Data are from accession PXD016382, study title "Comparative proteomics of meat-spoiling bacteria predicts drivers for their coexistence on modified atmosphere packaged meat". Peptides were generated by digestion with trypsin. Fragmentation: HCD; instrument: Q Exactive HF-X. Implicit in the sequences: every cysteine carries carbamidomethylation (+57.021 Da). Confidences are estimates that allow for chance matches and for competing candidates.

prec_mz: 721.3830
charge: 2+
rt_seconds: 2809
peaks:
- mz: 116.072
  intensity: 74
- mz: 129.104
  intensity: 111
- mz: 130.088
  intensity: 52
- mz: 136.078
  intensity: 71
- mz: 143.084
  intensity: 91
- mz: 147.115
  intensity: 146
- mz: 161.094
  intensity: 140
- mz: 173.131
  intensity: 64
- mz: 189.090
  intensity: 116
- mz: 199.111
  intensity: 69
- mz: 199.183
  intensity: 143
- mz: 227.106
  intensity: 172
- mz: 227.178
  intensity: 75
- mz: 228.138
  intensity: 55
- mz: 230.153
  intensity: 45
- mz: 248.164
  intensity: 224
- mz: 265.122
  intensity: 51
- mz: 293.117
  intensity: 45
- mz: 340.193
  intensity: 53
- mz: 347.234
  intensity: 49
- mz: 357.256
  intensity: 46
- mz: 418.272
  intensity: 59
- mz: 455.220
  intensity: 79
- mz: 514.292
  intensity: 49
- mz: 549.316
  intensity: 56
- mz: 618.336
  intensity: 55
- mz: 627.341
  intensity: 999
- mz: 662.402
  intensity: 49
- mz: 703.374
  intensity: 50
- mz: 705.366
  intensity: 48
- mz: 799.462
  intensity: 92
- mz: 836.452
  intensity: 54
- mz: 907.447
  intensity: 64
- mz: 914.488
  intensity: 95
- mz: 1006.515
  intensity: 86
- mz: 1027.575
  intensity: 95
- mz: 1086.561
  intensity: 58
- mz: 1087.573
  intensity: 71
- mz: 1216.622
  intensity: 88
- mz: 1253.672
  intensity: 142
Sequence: STPELDHLMAVTK
How sure: very strong, 99%
Could also be: none
Modifications: none
Elemental formula: C62H104N16O21S
Calculated mass: 1440.7283 Da
Observed mass: 1440.751 Da
Order not fixed by the main ion series: S1-T2, P3-E4
Peaks accounted for:
627.341 y11²⁺
248.164 y2
227.106 internal-PE
147.115 y1
1253.672 y11
161.094 a2
189.090 b2
129.104 y1-H2O
1027.575 y9
914.488 y8
799.462 y7
455.220 internal-PELD
199.111 internal-TP
418.272 y4
549.316 y5
618.336 y11-H2O²⁺
340.193 internal-PEL
130.088 y1-NH3
347.234 y3
514.292 y9²⁺
662.402 y6
705.366 internal-PELDHL
230.153 y2-H2O